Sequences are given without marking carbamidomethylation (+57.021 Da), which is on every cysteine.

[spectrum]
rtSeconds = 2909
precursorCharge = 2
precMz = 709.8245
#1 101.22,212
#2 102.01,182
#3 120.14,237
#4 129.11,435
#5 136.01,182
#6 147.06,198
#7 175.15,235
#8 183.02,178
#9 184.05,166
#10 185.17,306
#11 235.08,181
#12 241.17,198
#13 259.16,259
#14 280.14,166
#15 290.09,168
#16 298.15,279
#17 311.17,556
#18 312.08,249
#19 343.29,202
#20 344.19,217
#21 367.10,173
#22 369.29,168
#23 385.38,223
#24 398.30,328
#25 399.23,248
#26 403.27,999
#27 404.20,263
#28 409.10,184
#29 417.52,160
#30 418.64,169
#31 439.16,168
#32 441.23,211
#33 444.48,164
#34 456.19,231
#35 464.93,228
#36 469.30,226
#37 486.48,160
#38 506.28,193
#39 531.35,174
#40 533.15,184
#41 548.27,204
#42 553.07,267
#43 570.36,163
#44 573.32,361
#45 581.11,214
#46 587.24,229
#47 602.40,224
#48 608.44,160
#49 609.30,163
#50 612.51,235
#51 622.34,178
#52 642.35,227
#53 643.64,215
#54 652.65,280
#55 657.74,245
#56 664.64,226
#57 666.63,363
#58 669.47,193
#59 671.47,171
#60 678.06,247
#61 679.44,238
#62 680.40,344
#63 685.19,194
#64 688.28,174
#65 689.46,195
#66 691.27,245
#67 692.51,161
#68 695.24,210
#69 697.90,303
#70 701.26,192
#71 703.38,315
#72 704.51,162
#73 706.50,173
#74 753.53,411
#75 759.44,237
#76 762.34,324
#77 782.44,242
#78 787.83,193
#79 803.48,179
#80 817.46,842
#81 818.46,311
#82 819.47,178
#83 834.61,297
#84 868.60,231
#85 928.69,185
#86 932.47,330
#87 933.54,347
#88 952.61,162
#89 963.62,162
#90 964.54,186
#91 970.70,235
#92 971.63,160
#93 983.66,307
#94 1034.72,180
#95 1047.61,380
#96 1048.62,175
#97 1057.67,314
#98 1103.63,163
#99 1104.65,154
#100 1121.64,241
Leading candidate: GSGGLDDPM[Oxidation]GLPMR, almost certain, 99%
Mods: oxidation on M9 | Monoisotopic mass: 1417.6330 Da | Precursor error: +1.0 ppm | Intensity explained: 22% | Protein: Uncharacterized protein (TGME49_239300, S8GG84) | Position in protein: 72-85 | Protein's organism: Toxoplasma gondii | Observed mass: 1417.634 Da
Labelled peaks: 175.15 = y1; 241.17 = b4-18; 259.16 = b4; 344.19 = a5; 403.27 = y3; 404.20 = y3 M+1; 469.30 = b6-18; 573.32 = y5; 609.30 = y11^2; 703.38 = y6-17; 704.51 = y6-17 M+1; 817.46 = y7; 818.46 = y7 M+1; 932.47 = y8; 1047.61 = y9; 1048.62 = y9 M+1

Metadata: The sample material stems from Toxoplasma gondii. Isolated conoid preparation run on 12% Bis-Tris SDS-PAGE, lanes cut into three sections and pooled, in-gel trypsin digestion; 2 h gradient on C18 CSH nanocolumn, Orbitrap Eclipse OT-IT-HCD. For digestion, trypsin was used. The instrument in this experiment was Orbitrap Eclipse. Fragment masses are of low resolution, good to about 0.5 m/z.